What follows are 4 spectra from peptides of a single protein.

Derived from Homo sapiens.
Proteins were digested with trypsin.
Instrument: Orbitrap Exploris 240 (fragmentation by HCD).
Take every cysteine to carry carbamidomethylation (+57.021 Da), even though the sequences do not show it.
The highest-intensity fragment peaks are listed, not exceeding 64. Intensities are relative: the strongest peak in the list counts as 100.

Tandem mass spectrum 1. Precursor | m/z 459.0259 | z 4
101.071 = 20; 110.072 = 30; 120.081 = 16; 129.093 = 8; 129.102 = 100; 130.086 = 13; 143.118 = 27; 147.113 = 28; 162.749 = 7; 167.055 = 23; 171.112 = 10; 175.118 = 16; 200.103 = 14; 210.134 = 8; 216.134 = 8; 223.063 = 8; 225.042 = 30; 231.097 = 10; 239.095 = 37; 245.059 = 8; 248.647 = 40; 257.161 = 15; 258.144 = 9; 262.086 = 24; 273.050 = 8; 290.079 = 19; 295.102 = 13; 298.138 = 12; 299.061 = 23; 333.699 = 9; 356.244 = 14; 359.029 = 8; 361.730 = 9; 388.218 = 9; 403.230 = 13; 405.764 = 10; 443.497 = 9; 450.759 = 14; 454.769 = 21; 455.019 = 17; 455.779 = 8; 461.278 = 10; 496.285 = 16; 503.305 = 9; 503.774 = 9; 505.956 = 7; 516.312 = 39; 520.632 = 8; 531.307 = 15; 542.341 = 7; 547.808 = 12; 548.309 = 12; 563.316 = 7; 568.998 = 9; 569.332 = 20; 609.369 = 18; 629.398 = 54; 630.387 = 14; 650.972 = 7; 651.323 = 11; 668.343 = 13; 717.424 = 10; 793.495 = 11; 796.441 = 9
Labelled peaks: 101.071: immonium Q, 110.072: immonium H, 129.102: y1-H2O, 130.086: y1-NH3, 147.113: y1, 248.647: b4-NH3++, 257.161: b4++, 258.144: y2-NH3, 361.730: b6-NH3++, 403.230: y10+++, 405.764: b7++, 454.769: precursor-NH3++++, 455.019: precursor-NH3++++ 13C, 461.278: b8-NH3++, 496.285: b4-NH3, 503.774: y8-NH3++, 531.307: y13+++, 547.808: y9++, 548.309: y9++ 13C, 568.998: y14+++, 609.369: b5-NH3, 651.323: y5-NH3, 668.343: y5, 793.495: b7-NH3, 796.441: y6
Rank 1: KIRDILAQVKQQHQK 0.99

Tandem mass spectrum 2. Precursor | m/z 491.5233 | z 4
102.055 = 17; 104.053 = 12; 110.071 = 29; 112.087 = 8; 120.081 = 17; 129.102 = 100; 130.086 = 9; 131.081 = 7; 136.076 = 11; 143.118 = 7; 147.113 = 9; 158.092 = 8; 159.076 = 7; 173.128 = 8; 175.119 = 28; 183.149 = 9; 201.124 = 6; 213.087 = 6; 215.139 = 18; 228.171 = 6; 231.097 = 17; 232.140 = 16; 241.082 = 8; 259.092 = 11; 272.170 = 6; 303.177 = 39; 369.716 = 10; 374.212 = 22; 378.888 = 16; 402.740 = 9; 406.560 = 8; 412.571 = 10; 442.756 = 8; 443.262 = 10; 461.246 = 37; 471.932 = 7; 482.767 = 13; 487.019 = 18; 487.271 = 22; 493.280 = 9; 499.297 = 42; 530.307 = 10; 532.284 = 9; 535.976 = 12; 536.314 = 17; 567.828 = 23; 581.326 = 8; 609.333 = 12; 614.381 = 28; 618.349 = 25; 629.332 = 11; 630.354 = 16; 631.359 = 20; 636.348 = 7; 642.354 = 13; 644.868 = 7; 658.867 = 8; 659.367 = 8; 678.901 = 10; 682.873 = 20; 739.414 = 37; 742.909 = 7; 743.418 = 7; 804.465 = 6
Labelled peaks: 102.055: a1, 110.071: immonium H, 112.087: immonium R-NH3, 131.081: internal-AS-CO, 158.092: y1-NH3, 159.076: internal-AS, 175.119: y1, 228.171: internal-VK, 231.097: a2, 232.140: y2, 241.082: b2-H2O, 259.092: b2, 303.177: y3, 374.212: y4, 378.888: y11+++, 442.756: y9++, 461.246: y5, 487.019: precursor-H2O++++, 487.271: precursor-NH3++++, 493.280: y14+++, 499.297: y10++, 532.284: y6, 535.976: y15+++, 536.314: y15+++ 13C, 567.828: y11++, 581.326: b5-H2O, 609.333: b10-H2O++, 629.332: y7, 658.867: b11-H2O++, 659.367: b11-NH3++, 682.873: y13++, 739.414: y14++, 742.909: b13-H2O++
Rank 1: EEVKLETHIRVPASAAGR 0.99

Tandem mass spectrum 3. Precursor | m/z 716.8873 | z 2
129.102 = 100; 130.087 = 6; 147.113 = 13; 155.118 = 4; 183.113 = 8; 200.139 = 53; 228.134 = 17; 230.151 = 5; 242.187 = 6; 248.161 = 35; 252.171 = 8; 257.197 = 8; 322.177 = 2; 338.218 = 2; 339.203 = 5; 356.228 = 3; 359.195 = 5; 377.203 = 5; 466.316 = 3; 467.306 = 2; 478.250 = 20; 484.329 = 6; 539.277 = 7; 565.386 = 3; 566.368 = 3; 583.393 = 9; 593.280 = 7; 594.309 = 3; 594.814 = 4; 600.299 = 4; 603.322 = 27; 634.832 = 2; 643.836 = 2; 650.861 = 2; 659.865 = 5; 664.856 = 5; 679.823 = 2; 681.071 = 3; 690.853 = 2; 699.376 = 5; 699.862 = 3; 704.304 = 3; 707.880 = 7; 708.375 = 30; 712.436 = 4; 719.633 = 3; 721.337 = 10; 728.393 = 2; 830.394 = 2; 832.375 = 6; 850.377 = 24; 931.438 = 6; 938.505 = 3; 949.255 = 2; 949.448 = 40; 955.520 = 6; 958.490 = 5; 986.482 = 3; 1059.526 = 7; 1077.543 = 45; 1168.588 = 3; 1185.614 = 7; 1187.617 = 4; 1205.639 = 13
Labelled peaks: 129.102: y1-H2O, 130.087: y1-NH3, 147.113: y1, 200.139: a2, 228.134: b2, 230.151: y2-H2O, 242.187: internal-LK, 248.161: y2, 257.197: internal-KK, 338.218: b3-H2O, 339.203: b3-NH3, 356.228: b3, 359.195: y3-H2O, 377.203: y3, 466.316: b4-H2O, 478.250: y4, 484.329: b4, 539.277: y9++, 565.386: b5-H2O, 566.368: b5-NH3, 583.393: b5, 593.280: y5, 594.814: y10-NH3++, 603.322: y10++, 634.832: b11-H2O++, 643.836: b11++, 650.861: y11-H2O++, 659.865: y11++, 704.304: y6-NH3, 707.880: precursor-H2O++, 708.375: precursor-NH3++, 712.436: b6, 721.337: y6, 832.375: y7-H2O, 850.377: y7, 931.438: y8-H2O, 938.505: b8-NH3, 949.448: y8, 955.520: b8, 1059.526: y9-H2O, 1077.543: y9, 1168.588: b10-NH3, 1185.614: b10, 1187.617: y10-H2O, 1205.639: y10
Rank 1: NLKKVEQDTETK 0.99

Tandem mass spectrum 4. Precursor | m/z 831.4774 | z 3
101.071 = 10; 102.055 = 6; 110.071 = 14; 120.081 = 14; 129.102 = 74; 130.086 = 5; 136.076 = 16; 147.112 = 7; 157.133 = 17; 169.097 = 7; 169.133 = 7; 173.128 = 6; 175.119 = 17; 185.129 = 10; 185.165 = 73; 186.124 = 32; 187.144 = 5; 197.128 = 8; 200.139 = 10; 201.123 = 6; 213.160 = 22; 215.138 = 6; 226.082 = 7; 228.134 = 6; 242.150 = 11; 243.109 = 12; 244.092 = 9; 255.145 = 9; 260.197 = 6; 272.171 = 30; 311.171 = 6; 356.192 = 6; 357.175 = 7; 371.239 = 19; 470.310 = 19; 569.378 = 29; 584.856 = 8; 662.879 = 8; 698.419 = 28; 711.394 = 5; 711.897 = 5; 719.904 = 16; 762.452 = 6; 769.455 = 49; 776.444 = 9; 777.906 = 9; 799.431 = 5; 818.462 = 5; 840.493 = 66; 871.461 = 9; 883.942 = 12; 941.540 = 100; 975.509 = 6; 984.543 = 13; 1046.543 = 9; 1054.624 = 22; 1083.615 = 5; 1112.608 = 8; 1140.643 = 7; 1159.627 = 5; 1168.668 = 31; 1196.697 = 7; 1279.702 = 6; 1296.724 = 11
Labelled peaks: 101.071: immonium Q, 102.055: immonium E, 169.133: internal-VP-CO, 173.128: internal-TV-CO, 175.119: y1, 185.165: a2, 186.124: y3++, 187.144: internal-LT-CO, 197.128: internal-VP, 200.139: internal-NL-CO, 201.123: internal-TV, 213.160: b2, 215.138: internal-LT, 226.082: internal-NE-H2O, 228.134: internal-NL, 242.150: internal-LQ, 243.109: internal-QN, 244.092: internal-NE, 255.145: y2-NH3, 272.171: y2, 356.192: internal-LQN, 357.175: internal-NEL, 371.239: y3, 470.310: y4, 569.378: y5, 662.879: b13++, 698.419: y6, 711.394: b14-NH3++, 711.897: b14-NH3++ 13C, 719.904: b14++, 769.455: y7, 776.444: b15++, 818.462: b16-NH3++, 840.493: y8, 941.540: y9, 1054.624: y10, 1083.615: b11, 1140.643: y22++, 1168.668: y11, 1196.697: b12, 1279.702: y12-NH3, 1296.724: y12
Rank 1: VIGKGGKTVNELQNLTAAEVVVPR 0.99

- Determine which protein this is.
  Insulin-like growth factor 2 mRNA-binding protein 1 (IGF2BP1, Q9NZI8).

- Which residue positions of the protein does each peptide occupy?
  NLKKVEQDTETK (298-309), EEVKLETHIRVPASAAGR (484-501), VIGKGGKTVNELQNLTAAEVVVPR (502-525), KIRDILAQVKQQHQK (552-566).

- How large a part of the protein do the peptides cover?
  69 of the 577 residues, or 12%.